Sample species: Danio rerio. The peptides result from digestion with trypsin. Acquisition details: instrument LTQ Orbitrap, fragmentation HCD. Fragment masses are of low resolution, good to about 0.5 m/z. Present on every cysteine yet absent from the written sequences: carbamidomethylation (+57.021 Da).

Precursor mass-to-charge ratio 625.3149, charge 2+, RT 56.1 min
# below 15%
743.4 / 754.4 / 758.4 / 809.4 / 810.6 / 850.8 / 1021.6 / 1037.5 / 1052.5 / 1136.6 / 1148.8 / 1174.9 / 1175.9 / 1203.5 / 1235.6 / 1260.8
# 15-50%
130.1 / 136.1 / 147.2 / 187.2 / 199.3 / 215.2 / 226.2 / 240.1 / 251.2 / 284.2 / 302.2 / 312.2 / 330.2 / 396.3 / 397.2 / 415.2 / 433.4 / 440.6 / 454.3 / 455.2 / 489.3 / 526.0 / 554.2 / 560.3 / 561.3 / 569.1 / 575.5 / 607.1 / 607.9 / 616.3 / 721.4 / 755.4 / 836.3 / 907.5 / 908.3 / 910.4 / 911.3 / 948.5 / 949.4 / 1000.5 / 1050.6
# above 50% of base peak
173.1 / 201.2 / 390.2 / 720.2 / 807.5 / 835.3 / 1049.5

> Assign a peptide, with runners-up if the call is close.
* SLTLDCAVGSAR (0.99)

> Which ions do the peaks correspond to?
y4 at 390.2 | y5 at 489.3 | y6 at 560.3 | y7 at 720.2 | y8 at 835.3 | y9 at 948.5 | y10 at 1049.5 | b2 at 201.2 | b3 at 302.2 | b4 at 415.2 | b3-H2O at 284.2 | b4-H2O at 397.2 | b7-H2O at 743.4 | a2 at 173.1 | parent-H2O^2 at 616.3 | y7 13C at 721.4 | y8 13C at 836.3 | y9 13C at 949.4 | y10 13C at 1050.6

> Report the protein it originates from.
Integrin alpha-7 isoform X1 (itga7, A0AC58GRA4), residues 924 to 935.

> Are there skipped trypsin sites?
There are none.

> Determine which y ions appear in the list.
y4, y5, y6, y7, y8, y9 and y10.

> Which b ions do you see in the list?
b2, b3 and b4.